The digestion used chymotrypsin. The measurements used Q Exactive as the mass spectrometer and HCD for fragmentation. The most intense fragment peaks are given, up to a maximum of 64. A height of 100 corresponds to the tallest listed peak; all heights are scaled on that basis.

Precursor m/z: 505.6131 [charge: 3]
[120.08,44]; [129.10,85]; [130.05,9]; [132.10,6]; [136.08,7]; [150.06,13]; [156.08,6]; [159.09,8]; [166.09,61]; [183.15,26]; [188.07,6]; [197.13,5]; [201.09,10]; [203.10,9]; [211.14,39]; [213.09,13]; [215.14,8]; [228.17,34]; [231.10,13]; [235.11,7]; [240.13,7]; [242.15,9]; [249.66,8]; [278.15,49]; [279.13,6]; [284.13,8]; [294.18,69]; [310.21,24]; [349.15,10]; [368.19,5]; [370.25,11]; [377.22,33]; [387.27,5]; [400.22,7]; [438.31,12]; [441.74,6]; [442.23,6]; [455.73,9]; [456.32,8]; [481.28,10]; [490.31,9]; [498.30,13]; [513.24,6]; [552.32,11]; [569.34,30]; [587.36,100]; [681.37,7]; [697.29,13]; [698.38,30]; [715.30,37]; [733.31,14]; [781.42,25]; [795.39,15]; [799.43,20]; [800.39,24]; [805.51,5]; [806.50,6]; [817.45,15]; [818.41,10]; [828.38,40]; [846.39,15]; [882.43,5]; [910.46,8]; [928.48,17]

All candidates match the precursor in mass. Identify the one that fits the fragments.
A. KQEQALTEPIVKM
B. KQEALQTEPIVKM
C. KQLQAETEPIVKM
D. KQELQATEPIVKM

C. Match counts for b and y ions: 11 for A, 11 for B, 15 for C and 11 for D.

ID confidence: very strong, 99%
Ions assigned:
mz,ion
120.08,b2-H2O++
150.06,y1
183.15,internal PI-CO
201.09,internal AE
203.10,internal ET-CO
211.14,internal PI
213.09,internal ET-H2O
228.17,internal VK
231.10,internal ET
240.13,b2-NH3
242.15,internal QL
249.66,b4++
278.15,y2
294.18,y5++
310.21,internal PIV
370.25,b3
377.22,y3
400.22,b7++
438.31,internal PIVK
455.73,b8-H2O++
481.28,b4-NH3
490.31,y4
498.30,b4
552.32,b5-NH3
569.34,b5
587.36,y5
698.38,b6
781.42,b7-H2O
799.43,b7
817.45,y7
910.46,b8-H2O
928.48,b8